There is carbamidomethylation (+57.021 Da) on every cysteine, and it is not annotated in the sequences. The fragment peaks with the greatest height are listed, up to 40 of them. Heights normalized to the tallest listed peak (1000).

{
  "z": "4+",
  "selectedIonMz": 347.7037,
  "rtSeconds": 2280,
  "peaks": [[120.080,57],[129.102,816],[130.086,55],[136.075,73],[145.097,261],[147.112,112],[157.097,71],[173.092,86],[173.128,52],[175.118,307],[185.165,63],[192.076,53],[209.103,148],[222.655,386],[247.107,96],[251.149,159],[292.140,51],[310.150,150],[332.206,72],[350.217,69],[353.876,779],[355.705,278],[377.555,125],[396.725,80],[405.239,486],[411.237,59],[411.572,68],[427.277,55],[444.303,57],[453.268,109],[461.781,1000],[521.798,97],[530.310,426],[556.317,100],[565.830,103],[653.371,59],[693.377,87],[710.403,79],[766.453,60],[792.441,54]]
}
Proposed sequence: [+43.0058]-ITAHLVHELRR
How sure: confident, 99%
Mods: carbamylation on the N-terminus | Chemical formula: C60H102N22O16 | Theoretical neutral mass: 1386.7844 Da | Error: +0.9 ppm | Explained intensity: 90% | Bond coverage: 8 of 10 | From protein: 3-ketoacyl-CoA thiolase, mitochondrial (ACAA2, P42765) | Protein's organism: Homo sapiens | Measured neutral mass: 1386.786 Da | Residues whose order the peaks leave open: H7-E8, L9-R10
Assignments: 175.12 is y1+ | 444.30 is y3+ | 222.66 is y3++ | 710.40 is y5+ | 355.71 is y5++ | 405.24 is y6++ | 461.78 is y7++ | 530.31 is y8++ | 353.88 is y8+++ | 565.83 is y9++ | 377.56 is y9+++ | 411.24 is y10+++ | 157.10 is b1+ | 427.28 is y3-NH3+ | 556.32 is y4-NH3+ | 693.38 is y5-NH3+ | 792.44 is y6-NH3+ | 396.73 is y6-NH3++ | 453.27 is y7-NH3++ | 521.80 is y8-NH3++ | 129.10 is a1+ | 145.10 is internal TA-CO | 173.09 is internal TA | 209.10 is internal AH | 251.15 is internal HL | 292.14 is internal TAH-H2O | 310.15 is internal TAH | 350.22 is internal HLV | 411.57 is y10+++ isotope

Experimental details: The material is from Homo sapiens. The sample: clinical group: histologically normal; time: fetal; material: testis; extract: basic reversed-phase peptide fractionation; method: basic reversed-phase fractionation, LTQ Orbitrap Elite; fraction: 25. Proteolysis: trypsin. Ions fragmented via HCD.